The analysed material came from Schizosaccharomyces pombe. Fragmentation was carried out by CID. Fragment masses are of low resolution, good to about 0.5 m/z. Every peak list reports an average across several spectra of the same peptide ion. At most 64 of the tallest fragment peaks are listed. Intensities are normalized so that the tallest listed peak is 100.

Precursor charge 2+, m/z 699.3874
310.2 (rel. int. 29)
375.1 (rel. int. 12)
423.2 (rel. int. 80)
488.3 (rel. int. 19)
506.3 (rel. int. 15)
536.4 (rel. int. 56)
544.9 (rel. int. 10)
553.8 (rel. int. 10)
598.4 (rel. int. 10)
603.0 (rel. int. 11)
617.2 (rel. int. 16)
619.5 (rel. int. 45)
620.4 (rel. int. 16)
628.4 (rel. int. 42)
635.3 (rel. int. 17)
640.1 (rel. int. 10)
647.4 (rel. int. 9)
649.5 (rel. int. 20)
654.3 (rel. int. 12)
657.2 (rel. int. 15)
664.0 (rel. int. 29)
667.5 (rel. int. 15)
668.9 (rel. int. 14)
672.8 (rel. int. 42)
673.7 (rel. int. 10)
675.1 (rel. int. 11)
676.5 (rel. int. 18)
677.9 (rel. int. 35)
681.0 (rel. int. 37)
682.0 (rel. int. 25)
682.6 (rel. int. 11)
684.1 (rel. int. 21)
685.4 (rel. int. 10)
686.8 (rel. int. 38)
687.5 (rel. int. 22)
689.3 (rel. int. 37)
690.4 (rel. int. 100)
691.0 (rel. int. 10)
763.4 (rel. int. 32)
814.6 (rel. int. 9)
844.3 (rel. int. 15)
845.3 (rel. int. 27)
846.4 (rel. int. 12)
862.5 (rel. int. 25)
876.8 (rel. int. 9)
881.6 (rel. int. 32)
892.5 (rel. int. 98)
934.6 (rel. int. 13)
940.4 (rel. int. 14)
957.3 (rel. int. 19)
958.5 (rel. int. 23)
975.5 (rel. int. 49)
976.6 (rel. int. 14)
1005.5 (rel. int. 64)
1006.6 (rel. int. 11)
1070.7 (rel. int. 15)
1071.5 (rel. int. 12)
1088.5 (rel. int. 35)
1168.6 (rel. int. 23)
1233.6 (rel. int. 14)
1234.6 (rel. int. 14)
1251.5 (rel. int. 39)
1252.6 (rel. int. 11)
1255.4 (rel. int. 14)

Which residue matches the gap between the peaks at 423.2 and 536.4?
The gap equals 113.2 and corresponds to leucine or isoleucine (L/I), which has a residue mass of 113.1.

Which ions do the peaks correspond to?
310.2 (y2), 423.2 (y3), 536.4 (y4), 649.5 (y5), 763.4 (y6), 892.5 (y7), 1005.5 (y8), 1168.6 (y9), 628.4 (y10 2+), 664.0 (y11 2+), 506.3 (b5), 635.3 (b6), 862.5 (b8), 975.5 (b9), 1088.5 (b10), 1251.5 (b11), 375.1 (b4-H2O), 617.2 (b6-H2O), 844.3 (b8-H2O), 845.3 (b8-NH3), 958.5 (b9-NH3), 1233.6 (b11-H2O), 1234.6 (b11-NH3), 690.4 (precursor-H2O 2+), 846.4 (b8-NH3 13C), 976.6 (b9 13C), 1006.6 (y8 13C), 1252.6 (b11 13C)

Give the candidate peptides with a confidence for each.
AASYIENLILYK
Match confidence: secure, 99%

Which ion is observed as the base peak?
That's precursor-H2O 2+ at m/z 690.4, in other words the whole peptide after loss of water.

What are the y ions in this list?
y2, y3, y4, y5, y6, y7, y8, y9, y10 and y11.

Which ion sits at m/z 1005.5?
m/z 1005.5 is assigned as y8, that is, the last 8 residues (IENLILYK), charge 1+.